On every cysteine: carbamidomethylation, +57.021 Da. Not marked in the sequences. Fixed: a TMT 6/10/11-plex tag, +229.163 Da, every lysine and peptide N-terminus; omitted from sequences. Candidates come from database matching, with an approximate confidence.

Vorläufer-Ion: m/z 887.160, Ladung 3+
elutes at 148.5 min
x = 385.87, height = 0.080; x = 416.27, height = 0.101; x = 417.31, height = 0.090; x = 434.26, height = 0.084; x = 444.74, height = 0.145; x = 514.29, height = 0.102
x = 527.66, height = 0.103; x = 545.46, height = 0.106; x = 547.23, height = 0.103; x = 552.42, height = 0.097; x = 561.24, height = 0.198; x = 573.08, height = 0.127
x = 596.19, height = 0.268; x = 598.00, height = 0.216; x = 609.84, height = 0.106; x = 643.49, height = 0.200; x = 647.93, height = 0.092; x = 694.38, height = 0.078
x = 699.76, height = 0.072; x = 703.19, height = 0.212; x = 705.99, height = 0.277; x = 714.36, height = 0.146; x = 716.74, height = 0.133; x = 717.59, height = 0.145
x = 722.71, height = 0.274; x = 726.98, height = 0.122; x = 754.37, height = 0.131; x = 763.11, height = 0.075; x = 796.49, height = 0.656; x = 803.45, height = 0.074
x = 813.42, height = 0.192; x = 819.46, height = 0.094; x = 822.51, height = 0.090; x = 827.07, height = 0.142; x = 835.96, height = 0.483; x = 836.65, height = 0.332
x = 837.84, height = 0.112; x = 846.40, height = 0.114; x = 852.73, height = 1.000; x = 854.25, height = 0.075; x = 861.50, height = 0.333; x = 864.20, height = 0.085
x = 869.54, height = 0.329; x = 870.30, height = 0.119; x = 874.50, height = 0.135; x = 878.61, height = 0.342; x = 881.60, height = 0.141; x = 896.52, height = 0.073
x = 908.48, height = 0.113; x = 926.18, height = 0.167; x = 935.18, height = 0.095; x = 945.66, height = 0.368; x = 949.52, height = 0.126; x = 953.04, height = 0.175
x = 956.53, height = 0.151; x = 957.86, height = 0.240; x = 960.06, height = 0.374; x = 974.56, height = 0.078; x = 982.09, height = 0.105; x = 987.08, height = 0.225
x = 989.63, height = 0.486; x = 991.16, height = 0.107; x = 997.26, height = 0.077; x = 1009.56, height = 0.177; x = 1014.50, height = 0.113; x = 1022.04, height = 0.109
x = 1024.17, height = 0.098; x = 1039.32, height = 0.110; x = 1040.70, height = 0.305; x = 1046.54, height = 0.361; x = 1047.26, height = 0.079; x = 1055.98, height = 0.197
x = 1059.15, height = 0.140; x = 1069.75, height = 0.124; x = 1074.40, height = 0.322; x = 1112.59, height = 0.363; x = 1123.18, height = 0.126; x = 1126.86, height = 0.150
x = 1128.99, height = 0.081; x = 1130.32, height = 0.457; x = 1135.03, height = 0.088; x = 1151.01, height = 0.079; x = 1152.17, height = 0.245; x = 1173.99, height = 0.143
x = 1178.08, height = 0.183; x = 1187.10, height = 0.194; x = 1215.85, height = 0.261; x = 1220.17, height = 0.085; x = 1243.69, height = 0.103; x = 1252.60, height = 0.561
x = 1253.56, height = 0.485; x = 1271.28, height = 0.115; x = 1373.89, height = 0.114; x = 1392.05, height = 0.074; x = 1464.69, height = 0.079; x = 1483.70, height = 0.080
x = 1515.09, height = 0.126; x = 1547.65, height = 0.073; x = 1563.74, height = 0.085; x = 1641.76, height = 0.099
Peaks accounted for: 514.29 is y(4); 643.49 is y(5); 869.54 is y(7); 956.53 is y(8); 1069.75 is y(9); 714.36 is y(10) 2+; 835.96 is y(12) 2+; 596.19 is y(13) 3+; 1014.50 is y(15) 2+; 1151.01 is y(18) 2+; 416.27 is b(2); 545.46 is b(3); 874.50 is b(6); 989.63 is b(7); 852.73 is b(11) 2+; 1130.32 is b(16) 2+; 1187.10 is b(17) 2+; 754.37 is y(6)-H2O
Proposed sequence: EGESLEDLMKLSPEELLLR
ID confidence: 99%
Competing matches: none found
Chemical formula: C111[13C]8H201N25[15N]2O38S; Theoretical neutral mass: 2658.4556 Da; Backbone bonds with an ion: 14 of 18; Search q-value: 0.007; Protein: Plastin-2 (LCP1, P13796); Position in protein: 254-272; Taxon: Homo sapiens; Measured neutral mass: 2658.458 Da; Residues the ladder does not order: L5-E6, L8-M9, P13-E14, L18-R19

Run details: In terms of species, the sample is from Homo sapiens. The proteins were cleaved with trypsin. MS/MS on Orbitrap Fusion Lumos, fragmentation by CID. Low-resolution MS/MS; allow 0.5 m/z on fragment masses.